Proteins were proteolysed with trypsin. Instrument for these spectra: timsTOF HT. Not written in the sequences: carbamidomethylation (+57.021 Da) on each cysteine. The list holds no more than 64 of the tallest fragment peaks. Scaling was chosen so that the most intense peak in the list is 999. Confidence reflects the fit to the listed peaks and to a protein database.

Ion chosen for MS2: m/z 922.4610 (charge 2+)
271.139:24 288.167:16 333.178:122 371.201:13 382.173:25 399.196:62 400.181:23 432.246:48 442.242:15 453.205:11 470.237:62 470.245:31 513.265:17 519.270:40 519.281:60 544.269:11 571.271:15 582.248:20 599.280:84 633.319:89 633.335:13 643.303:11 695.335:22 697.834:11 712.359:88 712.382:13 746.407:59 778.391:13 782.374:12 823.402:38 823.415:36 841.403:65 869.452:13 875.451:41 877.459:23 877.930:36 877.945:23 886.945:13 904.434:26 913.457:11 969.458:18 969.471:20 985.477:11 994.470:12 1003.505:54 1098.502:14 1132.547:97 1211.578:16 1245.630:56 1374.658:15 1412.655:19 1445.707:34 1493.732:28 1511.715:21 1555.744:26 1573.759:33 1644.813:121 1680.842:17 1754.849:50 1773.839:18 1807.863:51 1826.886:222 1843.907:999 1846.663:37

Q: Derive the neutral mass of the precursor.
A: (m/z − 1.00728) × 2 = 1842.907 Da.

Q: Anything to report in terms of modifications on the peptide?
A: None.

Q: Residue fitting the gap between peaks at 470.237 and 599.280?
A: Subtraction gives 129.043, which matches the residue mass of glutamate (E) (129.043).

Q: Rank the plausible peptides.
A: AQAQAEIEQELNSVKDA (confident)

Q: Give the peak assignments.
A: 271.14: b3 | 333.18: y3 | 371.20: a4 | 382.17: b4-NH3 | 399.20: b4 | 400.18: int AQAE | 432.25: y4 | 442.24: a5 | 453.21: b5-NH3 | 470.24: b5 | 519.28: y5 | 582.25: b6-NH3 | 599.28: b6 | 633.32: y6 | 695.34: b7-NH3 | 712.36: b7 | 746.41: y7 | 778.39: y14-H2O^2 | 823.40: b8-H2O | 841.40: b8 | 875.45: y8 | 877.93: b16^2 | 886.95: y16^2 | 913.46: prec-H2O^2 | 969.46: b9 | 985.48: y9-H2O | 1003.51: y9 | 1098.50: b10 | 1132.55: y10 | 1211.58: b11 | 1245.63: y11 | 1374.66: y12 | 1412.66: b13 | 1445.71: y13 | 1493.73: b14-H2O | 1511.72: b14 | 1555.74: y14-H2O | 1573.76: y14 | 1644.81: y15 | 1754.85: b16 | 1843.91: prec

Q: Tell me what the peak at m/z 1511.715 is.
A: The peak at m/z 1511.715 is b14: the first 14 residues (AQAQAEIEQELNSV), charge 1+.

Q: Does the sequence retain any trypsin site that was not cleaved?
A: It contains 1, located after K15.

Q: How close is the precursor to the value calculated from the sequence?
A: Against the calculated m/z of 922.4552, the error is +6.2 ppm.

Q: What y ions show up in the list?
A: y3, y4, y5, y6, y7, y8, y9, y10, y11, y12, y13, y14, y15 and y16.